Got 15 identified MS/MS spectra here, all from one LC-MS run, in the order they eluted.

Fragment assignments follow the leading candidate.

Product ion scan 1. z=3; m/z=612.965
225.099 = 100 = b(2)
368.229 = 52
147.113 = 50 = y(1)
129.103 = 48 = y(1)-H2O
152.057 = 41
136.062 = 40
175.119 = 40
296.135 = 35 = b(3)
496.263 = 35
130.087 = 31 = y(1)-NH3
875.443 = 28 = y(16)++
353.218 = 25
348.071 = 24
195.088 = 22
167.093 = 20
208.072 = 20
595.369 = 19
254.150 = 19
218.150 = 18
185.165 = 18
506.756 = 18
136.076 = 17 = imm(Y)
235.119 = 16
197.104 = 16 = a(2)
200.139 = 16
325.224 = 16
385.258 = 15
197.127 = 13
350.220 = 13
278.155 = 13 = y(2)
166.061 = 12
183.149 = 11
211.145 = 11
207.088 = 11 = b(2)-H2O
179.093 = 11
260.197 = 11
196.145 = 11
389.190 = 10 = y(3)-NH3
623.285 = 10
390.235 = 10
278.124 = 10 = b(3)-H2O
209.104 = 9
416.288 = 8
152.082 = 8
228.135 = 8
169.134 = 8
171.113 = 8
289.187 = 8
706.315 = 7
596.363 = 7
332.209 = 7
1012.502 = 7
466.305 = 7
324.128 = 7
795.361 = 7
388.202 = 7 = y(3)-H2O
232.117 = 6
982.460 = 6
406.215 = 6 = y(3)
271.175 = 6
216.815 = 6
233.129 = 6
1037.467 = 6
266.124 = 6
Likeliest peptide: SHAPYSHSHSGIAVQMK (90%)
Intensity explained: 34% | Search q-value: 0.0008 | Protein match: Cytidine deaminase (cdd, B4ESY3) | Protein positions: 203-219

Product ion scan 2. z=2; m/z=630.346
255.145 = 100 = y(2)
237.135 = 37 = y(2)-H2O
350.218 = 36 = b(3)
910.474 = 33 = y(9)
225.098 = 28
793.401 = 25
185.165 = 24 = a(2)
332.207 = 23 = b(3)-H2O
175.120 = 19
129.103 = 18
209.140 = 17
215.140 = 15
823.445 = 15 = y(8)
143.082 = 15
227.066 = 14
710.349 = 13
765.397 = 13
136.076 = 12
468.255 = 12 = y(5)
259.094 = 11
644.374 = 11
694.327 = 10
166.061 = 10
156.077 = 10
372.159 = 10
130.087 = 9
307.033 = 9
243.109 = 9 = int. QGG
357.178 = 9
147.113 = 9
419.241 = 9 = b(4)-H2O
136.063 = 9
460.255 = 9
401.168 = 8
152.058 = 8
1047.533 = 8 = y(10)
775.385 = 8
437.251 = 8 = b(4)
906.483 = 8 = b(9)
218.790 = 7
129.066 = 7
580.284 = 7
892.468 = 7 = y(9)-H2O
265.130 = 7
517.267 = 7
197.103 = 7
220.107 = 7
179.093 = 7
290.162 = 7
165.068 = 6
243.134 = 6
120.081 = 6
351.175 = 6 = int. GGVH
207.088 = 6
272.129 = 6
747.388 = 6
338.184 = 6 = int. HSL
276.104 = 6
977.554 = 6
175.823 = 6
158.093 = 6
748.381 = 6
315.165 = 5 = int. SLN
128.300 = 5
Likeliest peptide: LVHSLNQGGVHV (99%)
Intensity explained: 43% | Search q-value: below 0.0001 | Protein match: Hydrogenase-4 component I (hyfI, B4EXB9) | Protein positions: 249-260

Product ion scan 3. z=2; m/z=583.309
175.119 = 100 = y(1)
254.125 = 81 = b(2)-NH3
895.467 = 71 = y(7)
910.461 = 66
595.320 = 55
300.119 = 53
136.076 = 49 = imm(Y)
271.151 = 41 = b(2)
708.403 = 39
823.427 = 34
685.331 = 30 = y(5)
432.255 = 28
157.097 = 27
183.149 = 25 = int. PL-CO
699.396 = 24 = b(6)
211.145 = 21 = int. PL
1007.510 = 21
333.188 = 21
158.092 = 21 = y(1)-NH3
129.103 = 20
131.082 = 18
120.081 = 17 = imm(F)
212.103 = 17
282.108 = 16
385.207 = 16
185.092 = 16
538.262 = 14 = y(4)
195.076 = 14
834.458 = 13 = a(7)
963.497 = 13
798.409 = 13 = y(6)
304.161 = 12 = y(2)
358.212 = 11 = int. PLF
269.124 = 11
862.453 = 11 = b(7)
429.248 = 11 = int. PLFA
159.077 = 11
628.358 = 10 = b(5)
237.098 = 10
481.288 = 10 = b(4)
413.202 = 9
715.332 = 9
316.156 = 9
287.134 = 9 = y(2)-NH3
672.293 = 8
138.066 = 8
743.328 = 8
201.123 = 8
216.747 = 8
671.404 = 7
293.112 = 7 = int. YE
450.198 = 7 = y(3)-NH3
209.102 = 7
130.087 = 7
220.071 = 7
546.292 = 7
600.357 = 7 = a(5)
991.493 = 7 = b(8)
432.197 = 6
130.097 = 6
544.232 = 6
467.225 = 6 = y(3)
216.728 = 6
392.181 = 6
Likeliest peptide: NRPLFAYER (99%)
Intensity explained: 50% | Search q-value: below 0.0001 | Protein match: hydrogenase (acceptor) (hyb0, B4F2Z1) | Protein positions: 218-226

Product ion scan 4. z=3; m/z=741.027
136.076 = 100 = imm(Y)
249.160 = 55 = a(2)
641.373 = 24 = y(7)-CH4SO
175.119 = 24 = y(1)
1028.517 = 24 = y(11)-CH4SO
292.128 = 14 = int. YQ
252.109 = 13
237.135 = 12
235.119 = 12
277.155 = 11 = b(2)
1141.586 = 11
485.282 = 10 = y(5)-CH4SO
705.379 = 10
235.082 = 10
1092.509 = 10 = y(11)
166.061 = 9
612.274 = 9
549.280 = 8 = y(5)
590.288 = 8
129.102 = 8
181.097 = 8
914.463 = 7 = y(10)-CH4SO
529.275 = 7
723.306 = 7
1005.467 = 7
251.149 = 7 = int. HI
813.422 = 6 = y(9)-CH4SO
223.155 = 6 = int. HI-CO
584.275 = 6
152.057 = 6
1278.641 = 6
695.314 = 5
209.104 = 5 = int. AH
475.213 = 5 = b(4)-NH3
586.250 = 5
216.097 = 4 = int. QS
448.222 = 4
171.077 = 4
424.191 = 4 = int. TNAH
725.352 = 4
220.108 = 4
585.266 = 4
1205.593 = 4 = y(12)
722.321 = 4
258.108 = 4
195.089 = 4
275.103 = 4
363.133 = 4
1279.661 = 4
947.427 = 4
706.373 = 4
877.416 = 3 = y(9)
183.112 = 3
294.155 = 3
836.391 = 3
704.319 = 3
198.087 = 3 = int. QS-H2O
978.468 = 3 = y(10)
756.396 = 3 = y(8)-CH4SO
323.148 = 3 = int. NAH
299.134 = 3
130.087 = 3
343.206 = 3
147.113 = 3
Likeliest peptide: IYQSTTNAHINTGDGVGM(+15.99)AVR (90%)
Intensity explained: 59% | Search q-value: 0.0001 | Protein match: Succinate dehydrogenase flavoprotein subunit (sdhA, B4ESQ7) | Protein positions: 208-228

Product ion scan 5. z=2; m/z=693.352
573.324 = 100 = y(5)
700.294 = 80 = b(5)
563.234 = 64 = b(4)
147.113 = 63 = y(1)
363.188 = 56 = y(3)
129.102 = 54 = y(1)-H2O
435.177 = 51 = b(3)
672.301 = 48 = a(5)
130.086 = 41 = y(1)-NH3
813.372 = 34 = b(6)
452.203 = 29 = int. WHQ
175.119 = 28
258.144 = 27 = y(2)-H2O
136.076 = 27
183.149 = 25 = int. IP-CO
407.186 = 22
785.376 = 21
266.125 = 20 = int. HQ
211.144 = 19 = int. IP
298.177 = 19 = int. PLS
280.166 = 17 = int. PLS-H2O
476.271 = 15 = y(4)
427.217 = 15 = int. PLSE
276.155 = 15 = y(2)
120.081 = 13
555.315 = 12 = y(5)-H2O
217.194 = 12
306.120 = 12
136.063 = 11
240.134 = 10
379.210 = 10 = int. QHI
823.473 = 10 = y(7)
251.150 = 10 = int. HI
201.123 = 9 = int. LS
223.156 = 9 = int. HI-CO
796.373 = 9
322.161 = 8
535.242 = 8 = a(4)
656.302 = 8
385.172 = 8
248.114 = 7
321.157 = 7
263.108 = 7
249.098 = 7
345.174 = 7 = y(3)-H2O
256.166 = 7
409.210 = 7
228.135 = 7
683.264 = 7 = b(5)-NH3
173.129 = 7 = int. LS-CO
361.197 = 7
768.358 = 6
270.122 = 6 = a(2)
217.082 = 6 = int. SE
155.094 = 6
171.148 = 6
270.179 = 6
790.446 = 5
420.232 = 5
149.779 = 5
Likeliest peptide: (-17.03)-QWHQHIPLSEK (99%)
Intensity explained: 76% | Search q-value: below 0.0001 | Protein match: Acetyltransferase (PMI2873, B4EZB3) | Protein positions: 164-174

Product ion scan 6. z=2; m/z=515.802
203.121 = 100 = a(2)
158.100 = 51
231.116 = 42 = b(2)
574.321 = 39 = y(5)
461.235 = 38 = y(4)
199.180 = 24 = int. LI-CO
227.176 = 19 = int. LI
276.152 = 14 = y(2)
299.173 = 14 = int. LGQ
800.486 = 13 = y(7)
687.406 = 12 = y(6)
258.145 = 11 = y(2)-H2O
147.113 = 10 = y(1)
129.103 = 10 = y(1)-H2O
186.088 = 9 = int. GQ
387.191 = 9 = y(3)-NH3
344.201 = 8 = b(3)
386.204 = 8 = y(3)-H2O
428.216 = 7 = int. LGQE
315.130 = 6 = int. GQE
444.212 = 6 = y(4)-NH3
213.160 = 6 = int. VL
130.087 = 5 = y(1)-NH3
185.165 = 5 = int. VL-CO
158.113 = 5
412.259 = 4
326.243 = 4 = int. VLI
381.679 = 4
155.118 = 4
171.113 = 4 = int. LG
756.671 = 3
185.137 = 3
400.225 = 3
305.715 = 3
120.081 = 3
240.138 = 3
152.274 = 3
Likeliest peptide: MVLILGQEK (99%)
Intensity explained: 83% | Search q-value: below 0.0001 | Protein match: tRNA/rRNA methyltransferase (PMI0401, B4EUY2) | Protein positions: 314-322

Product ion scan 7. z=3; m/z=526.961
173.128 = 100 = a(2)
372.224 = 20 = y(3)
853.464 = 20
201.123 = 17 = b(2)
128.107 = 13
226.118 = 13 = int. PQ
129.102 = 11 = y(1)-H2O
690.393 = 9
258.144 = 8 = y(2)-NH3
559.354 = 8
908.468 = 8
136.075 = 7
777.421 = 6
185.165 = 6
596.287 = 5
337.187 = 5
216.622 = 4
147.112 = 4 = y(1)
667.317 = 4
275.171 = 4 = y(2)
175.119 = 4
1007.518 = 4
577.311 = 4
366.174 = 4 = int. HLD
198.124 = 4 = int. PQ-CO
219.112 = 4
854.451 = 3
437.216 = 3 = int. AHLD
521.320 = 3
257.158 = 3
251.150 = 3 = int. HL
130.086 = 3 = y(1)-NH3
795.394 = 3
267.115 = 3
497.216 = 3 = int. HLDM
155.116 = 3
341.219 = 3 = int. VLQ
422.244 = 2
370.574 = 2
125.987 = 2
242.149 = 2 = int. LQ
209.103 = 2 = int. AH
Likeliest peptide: TVVLQAHLDMVPQK (90%)
Intensity explained: 60% | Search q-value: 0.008 | Protein match: Cytosol non-specific dipeptidase (pepD, B4EUU6) | Protein positions: 70-83

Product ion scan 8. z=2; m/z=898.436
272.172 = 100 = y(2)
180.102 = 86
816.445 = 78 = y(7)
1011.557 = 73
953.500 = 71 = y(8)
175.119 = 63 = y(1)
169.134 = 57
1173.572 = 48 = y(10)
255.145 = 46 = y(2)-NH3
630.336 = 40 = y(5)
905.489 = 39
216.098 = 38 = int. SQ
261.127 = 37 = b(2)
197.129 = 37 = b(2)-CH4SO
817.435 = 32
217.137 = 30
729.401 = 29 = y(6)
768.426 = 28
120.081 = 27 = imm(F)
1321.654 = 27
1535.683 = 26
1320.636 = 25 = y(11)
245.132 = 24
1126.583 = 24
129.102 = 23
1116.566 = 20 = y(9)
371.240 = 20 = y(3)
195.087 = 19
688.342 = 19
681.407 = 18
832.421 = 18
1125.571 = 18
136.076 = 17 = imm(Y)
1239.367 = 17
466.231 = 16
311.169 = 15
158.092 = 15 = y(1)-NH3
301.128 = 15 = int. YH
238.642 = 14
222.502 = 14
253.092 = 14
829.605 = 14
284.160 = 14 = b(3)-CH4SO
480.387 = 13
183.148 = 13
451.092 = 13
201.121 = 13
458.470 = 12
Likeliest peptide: LM(+15.99)SQFGYHSVMQVPR (99%)
Intensity explained: 50% | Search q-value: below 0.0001 | Protein match: Large ribosomal subunit protein uL5 (rplE, B4F1J6) | Protein positions: 16-30

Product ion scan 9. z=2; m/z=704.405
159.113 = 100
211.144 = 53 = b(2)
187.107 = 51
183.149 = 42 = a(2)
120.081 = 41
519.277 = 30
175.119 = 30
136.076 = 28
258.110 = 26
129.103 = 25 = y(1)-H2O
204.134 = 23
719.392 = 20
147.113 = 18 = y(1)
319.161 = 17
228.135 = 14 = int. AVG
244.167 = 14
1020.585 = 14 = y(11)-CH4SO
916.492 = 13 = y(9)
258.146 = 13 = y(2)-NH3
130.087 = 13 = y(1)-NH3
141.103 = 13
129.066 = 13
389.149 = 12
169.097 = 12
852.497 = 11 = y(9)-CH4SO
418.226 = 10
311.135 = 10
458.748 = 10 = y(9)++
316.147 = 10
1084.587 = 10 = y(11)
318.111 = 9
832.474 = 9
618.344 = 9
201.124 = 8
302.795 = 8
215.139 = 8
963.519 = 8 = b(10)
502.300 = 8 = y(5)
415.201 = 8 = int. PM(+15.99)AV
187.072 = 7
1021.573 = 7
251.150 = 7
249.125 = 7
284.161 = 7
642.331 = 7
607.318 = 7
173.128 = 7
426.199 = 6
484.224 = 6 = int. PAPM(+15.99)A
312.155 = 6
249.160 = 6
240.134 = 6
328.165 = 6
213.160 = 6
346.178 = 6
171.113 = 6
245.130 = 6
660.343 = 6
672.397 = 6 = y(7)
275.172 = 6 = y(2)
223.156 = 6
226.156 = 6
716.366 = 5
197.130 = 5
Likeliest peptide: LPIPAPM(+15.99)AVGAVQK (99%)
Intensity explained: 30% | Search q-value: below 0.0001 | Protein match: Glutamate synthase [NADPH] large chain (gltB, B4EXM7) | Protein positions: 623-636

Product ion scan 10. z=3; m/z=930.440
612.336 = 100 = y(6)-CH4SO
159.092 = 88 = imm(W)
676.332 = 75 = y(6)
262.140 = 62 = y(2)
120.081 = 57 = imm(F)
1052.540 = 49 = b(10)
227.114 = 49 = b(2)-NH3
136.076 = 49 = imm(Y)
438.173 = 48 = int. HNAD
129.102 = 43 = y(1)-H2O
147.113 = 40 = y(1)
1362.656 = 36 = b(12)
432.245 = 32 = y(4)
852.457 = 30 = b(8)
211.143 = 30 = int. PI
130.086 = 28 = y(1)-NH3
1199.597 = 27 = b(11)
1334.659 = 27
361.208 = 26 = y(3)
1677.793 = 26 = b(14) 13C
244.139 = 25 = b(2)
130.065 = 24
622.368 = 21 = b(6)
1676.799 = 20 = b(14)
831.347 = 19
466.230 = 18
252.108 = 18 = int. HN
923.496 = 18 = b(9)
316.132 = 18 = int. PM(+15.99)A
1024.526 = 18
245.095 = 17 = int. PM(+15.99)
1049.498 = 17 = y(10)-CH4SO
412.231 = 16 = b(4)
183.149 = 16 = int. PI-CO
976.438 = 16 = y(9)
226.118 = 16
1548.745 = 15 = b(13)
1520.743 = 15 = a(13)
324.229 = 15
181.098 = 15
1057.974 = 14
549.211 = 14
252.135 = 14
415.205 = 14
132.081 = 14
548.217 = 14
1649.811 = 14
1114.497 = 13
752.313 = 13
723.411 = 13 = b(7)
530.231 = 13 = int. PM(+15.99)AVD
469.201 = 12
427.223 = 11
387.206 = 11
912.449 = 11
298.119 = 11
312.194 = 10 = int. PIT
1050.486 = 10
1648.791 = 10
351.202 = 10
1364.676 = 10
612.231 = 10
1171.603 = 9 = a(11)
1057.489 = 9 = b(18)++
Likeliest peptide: SRPAPITEAEFYWQHNADPM(+15.99)AVDK (99%)
Intensity explained: 76% | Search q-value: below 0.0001 | Protein match: Transaldolase (tal, B4F2V2) | Protein positions: 271-294

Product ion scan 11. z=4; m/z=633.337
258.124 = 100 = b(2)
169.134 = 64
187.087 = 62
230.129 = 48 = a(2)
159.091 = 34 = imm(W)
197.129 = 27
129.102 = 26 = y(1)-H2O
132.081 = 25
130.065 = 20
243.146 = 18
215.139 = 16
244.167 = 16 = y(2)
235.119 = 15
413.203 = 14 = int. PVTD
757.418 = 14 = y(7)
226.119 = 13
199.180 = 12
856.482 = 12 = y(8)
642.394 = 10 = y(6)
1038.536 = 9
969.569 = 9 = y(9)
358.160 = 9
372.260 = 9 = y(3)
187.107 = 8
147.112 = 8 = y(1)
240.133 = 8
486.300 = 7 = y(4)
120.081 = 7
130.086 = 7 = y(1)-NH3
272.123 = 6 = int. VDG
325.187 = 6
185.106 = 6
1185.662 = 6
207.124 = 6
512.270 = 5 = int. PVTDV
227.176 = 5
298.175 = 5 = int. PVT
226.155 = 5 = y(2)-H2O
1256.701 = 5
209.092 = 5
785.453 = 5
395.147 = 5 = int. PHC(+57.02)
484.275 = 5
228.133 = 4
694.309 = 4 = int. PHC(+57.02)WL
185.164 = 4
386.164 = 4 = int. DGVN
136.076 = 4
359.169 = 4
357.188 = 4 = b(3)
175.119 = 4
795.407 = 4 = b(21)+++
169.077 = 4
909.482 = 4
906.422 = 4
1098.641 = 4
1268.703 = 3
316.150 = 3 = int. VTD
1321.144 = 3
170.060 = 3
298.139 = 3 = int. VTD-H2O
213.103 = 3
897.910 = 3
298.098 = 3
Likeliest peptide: AWVPVTDVPHC(+57.02)WLLVDGVNKPK (90%)
Intensity explained: 47% | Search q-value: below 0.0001 | Protein match: Xaa-Pro dipeptidase (pepQ, B4EWE3) | Protein positions: 58-79

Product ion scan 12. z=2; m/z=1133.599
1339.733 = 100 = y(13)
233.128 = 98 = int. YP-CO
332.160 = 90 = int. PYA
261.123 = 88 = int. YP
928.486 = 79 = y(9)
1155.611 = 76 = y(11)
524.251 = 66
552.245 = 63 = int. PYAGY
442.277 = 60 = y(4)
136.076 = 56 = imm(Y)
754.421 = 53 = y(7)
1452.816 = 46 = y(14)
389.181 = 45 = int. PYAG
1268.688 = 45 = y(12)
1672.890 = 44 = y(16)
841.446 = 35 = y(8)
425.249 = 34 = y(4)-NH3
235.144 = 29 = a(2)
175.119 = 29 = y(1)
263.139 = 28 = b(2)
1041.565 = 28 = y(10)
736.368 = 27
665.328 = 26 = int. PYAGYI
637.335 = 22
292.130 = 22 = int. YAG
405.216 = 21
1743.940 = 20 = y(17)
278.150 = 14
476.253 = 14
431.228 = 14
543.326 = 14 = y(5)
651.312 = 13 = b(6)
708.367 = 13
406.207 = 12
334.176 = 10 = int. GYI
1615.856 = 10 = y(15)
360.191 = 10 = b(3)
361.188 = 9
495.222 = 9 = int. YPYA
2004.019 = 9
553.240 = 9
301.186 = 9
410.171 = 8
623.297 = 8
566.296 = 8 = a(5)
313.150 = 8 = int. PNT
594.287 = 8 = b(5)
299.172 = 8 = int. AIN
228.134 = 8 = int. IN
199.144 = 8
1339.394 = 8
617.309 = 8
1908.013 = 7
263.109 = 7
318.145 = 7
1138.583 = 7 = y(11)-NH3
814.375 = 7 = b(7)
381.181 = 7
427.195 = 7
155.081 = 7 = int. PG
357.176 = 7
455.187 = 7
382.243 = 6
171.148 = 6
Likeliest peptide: VYPYAGYIAINISSPNTPGLR (99%)
Intensity explained: 79% | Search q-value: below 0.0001 | Protein match: Dihydroorotate dehydrogenase (quinone) (pyrD, B4EVC3) | Protein positions: 162-182

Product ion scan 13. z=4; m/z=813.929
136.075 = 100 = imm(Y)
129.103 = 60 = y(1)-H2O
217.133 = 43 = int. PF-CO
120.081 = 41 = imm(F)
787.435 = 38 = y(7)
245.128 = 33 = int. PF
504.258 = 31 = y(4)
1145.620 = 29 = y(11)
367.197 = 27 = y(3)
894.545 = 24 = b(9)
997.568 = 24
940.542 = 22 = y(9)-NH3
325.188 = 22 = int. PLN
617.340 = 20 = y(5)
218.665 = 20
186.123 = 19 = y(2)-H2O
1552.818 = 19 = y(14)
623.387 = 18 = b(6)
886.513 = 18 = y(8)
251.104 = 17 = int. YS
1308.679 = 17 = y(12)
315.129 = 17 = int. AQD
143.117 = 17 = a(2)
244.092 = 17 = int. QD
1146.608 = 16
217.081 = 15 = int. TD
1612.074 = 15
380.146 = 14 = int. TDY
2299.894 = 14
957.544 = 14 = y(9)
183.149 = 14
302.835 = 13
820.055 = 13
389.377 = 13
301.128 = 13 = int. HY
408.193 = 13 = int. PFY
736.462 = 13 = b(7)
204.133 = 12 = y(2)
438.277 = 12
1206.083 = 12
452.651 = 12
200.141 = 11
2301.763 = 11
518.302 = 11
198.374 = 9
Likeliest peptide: IGKPLNITGLTDYAQDPFYSTAVGLLHYGK (90%)
Intensity explained: 77% | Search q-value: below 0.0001 | Protein match: Cell division protein FtsA (ftsA, B4F107) | Protein positions: 358-387

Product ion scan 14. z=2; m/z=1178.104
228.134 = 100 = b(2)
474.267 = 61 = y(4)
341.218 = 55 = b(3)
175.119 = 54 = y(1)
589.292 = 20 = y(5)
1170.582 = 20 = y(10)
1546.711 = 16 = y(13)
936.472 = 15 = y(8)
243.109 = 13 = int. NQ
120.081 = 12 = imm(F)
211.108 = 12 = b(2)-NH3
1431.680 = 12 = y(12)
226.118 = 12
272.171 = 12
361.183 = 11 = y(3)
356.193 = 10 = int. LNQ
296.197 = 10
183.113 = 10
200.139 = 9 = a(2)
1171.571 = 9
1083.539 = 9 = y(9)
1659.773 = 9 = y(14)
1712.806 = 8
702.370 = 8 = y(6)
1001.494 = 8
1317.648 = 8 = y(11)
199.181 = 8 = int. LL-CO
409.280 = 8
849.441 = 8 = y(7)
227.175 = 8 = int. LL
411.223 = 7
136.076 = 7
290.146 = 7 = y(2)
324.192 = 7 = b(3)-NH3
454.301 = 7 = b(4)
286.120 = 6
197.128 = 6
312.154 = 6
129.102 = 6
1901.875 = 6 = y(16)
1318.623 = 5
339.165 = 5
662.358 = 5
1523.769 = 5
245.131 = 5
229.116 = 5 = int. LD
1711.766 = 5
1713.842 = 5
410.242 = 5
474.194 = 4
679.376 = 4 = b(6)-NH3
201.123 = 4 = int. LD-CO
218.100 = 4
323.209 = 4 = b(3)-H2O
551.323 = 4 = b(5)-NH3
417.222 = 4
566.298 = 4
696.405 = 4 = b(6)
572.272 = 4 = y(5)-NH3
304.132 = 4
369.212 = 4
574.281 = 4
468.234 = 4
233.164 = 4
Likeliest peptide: LNLLNQLDNFSFSFIDLADR (99%)
Intensity explained: 73% | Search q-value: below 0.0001 | Protein match: Nucleotide sugar epimerase (wbnF, B4F144) | Protein positions: 46-65

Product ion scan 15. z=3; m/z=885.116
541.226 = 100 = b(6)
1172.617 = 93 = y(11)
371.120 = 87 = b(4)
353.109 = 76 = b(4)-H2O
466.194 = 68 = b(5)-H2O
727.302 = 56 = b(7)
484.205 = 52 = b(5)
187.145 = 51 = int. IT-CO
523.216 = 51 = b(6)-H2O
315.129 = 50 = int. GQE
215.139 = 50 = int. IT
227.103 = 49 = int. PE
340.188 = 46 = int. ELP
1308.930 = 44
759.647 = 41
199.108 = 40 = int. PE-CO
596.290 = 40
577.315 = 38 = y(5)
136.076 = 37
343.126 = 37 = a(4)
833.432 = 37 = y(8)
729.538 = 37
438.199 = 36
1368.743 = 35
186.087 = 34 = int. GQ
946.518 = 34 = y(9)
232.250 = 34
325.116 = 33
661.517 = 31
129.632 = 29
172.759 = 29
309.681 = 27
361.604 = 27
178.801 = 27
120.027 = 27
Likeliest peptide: (-17.03)-QDGSLGWITIGQELPELANASLTEK (90%)
Intensity explained: 66% | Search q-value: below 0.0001 | Protein match: Periplasmic chaperone PpiD (ppiD, B4EU57) | Protein positions: 313-337

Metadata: Species listed for the study: Candida albicans and Proteus mirabilis HI4320. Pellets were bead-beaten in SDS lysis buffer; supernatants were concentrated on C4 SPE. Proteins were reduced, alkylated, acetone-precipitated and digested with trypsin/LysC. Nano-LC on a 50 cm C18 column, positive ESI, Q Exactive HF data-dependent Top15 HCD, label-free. Conditions of this sample: strain: HI4320; medium: KBM cell culture medium; treatment: none (unconditioned medium); time: 5 h. The protease used was trypsin. For these measurements the instrument was Q Exactive HF.